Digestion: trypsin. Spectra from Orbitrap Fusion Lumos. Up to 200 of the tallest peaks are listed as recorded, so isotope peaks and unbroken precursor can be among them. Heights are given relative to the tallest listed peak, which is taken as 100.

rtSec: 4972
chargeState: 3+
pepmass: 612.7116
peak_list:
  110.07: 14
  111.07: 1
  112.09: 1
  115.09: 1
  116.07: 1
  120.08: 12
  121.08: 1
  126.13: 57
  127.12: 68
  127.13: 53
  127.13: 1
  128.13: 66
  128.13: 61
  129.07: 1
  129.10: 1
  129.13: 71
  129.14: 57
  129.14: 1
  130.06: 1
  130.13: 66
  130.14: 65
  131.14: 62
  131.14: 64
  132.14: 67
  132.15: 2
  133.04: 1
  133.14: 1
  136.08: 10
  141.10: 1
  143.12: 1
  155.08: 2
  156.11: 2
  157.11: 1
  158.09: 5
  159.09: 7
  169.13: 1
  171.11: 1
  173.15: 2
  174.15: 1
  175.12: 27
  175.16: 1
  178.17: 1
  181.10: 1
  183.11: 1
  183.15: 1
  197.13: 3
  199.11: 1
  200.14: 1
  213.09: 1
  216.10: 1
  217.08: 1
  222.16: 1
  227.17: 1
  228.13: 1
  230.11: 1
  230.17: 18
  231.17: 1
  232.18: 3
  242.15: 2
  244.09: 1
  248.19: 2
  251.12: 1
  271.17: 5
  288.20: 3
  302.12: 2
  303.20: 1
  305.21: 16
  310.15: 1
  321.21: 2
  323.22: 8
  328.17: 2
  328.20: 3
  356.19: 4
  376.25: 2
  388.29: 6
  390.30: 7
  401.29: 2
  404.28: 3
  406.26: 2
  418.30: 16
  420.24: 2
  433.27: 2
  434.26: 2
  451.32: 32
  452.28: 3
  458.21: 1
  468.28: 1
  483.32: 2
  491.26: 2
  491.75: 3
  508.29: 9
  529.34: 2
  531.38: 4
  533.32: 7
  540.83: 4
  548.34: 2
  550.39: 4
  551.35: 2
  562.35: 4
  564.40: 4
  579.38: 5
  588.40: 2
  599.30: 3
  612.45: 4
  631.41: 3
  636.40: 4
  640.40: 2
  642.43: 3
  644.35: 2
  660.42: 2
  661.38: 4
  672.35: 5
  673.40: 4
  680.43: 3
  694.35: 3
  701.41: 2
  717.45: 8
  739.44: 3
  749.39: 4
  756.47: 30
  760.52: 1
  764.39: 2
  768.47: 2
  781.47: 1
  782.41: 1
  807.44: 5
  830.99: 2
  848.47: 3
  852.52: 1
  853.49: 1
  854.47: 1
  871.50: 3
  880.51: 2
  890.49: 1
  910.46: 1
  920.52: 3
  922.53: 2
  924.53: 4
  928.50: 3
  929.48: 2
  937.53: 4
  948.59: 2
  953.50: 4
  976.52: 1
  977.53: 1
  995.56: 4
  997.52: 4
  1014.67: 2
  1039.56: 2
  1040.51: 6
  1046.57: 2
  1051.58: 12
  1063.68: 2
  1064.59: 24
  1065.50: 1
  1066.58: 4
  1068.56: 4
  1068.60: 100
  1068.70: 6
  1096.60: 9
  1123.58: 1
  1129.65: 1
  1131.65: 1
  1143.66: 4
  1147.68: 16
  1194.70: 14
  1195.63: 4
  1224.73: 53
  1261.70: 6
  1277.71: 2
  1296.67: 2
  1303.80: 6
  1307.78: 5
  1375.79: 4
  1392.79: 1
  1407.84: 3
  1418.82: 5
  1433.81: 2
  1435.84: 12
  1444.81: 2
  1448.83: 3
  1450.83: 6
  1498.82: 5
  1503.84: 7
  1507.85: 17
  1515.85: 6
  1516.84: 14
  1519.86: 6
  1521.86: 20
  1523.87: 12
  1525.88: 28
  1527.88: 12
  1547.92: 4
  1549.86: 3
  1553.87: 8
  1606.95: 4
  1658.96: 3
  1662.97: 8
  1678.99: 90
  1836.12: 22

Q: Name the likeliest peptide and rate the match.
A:
1) [+304.2071]-LDK[+304.2071]DNLQILR	99%

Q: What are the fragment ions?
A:
112.09,imm. R-NH3
126.13,reporter ion
127.12,reporter ion
127.13,reporter ion
127.13,reporter ion
128.13,reporter ion
128.13,reporter ion
129.13,reporter ion
129.14,reporter ion
129.14,reporter ion
130.13,reporter ion
130.14,reporter ion
131.14,reporter ion
131.14,reporter ion
132.14,reporter ion
132.15,reporter ion
133.14,reporter ion
157.11,y1-H2O
158.09,y1-NH3
175.12,y1
271.17,y2-NH3
288.20,y2
305.21,intact tag
390.30,a1
401.29,y3
418.30,b1
483.32,b3++
529.34,y4
533.32,b2
540.83,b4++
642.43,y5
739.44,y6-NH3
756.47,y6
853.49,y7-H2O
854.47,y7-NH3
871.50,y7
1194.70,b5
1303.80,y8
1307.78,b6
1407.84,a7
1418.82,y9
1435.84,b7
1836.12,p

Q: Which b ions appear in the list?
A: b1, b2, b3, b4, b5, b6 and b7.

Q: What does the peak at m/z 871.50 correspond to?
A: The signal at m/z 871.50 corresponds to y7, namely the last 7 residues (DNLQILR), charge 1+.

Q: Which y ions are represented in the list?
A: y1, y2, y3, y4, y5, y6, y7, y8 and y9.

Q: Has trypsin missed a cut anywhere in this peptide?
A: 1, located after K3.